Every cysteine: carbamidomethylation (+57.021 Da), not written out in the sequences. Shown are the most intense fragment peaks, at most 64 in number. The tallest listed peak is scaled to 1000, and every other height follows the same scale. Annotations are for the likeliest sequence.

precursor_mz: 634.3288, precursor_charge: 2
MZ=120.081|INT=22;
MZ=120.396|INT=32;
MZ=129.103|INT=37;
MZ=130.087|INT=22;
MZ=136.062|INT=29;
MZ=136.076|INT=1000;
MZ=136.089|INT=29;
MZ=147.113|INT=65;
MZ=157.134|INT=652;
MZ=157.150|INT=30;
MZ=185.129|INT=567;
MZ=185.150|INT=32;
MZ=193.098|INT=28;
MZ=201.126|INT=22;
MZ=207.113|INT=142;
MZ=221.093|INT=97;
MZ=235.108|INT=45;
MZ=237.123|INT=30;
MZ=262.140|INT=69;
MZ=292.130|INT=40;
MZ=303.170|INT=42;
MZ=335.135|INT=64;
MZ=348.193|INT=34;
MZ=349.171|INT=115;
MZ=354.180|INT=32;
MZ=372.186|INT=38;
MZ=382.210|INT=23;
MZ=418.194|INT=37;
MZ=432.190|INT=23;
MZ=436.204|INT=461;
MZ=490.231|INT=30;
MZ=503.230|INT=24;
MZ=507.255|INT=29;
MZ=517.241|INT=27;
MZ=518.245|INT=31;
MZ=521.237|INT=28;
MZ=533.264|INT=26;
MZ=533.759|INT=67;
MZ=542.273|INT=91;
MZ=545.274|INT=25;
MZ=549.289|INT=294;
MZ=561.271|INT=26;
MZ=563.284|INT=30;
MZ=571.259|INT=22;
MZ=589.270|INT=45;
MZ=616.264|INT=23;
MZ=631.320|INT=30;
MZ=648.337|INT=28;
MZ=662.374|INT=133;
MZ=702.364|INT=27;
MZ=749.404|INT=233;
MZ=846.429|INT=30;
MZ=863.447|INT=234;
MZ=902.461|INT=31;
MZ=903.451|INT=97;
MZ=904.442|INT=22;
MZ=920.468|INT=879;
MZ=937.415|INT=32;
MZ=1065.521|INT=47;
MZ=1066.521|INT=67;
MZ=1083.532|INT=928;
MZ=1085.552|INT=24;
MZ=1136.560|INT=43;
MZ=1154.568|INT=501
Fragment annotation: 147.11 y(1) | 262.14 y(2) | 349.17 y(3) | 436.20 y(4) | 549.29 y(5) | 662.37 y(6) | 749.40 y(7) | 863.45 y(8) | 920.47 y(9) | 1083.53 y(10) | 542.27 y(10)²⁺ | 1154.57 y(11) | 185.13 b(2) | 348.19 b(3) | 129.10 y(1)-H2O | 130.09 y(1)-NH3 | 418.19 y(4)-H2O | 846.43 y(8)-NH3 | 903.45 y(9)-NH3 | 1065.52 y(10)-H2O | 533.26 y(10)-H2O²⁺ | 533.76 y(10)-NH3²⁺ | 1136.56 y(11)-H2O | 902.46 b(9)-NH3 | 157.13 a(2) | 193.10 YG-CO internal | 207.11 AY-CO internal | 221.09 YG internal | 235.11 AY internal | 292.13 AYG internal | 335.14 YGN internal | 372.19 GNSL internal | 136.08 immonium Y
Ranked matches:
1. IAYGNSLISSDK (confidence 0.99)
Modifications: none
Formula: C55H90N14O20
Error: -2.0 ppm
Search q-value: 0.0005
Taxon: Aspergillus oryzae
Peptide ends: one end was not made by the enzyme
Order not shown by the fragments: none

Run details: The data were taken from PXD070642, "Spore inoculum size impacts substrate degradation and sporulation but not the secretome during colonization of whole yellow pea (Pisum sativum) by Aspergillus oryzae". Species in the dataset: Lathyrus oleraceus and Aspergillus oryzae RIB40. Sample details: material: aqueous extract of colonized pea; time: 7 days; medium: whole yellow pea (solid-state fermentation). Cleaved with trypsin. The mass spectrometer was Orbitrap Exploris 480.